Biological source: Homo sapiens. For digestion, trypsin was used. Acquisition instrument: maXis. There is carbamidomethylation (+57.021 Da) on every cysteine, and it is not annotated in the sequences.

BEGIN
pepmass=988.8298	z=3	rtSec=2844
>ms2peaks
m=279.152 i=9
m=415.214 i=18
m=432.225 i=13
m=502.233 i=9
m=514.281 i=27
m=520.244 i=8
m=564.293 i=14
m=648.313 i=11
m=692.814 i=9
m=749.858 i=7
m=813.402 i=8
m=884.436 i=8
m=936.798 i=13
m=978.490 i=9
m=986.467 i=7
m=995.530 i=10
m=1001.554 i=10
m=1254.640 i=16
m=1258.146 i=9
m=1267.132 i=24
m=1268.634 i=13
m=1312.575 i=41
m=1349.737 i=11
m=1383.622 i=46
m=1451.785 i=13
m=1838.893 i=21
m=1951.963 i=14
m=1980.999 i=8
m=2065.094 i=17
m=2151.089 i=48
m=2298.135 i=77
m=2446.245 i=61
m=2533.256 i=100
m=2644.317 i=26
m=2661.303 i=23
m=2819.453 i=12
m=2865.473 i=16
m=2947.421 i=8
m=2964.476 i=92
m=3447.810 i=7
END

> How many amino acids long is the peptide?
Peptide length = 26 residues.

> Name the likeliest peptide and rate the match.
VGFQSFFSLIAGLTIACNDYFVVHMK
Confidence in the match: very high, 99%
Not ruled out: none found

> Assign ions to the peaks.
2533.26 y_22, 2964.48 prec, 2446.25 y_21, 1383.62 y_11, 1312.58 y_10, 514.28 y_4, 2644.32 y_23-NH3, 1267.13 y_22++, 2661.30 y_23, 1838.89 y_16, 415.21 y_3, 2065.09 y_18, 1254.64 b_12, 1951.96 y_17, 936.80 y_24+++, 432.23 b_4, 1451.79 b_14-NH3, 648.31 b_6-H2O, 1349.74 b_13-H2O, 502.23 b_5-NH3, 1258.15 y_22-H2O++, 884.44 y_15++, 813.40 b_7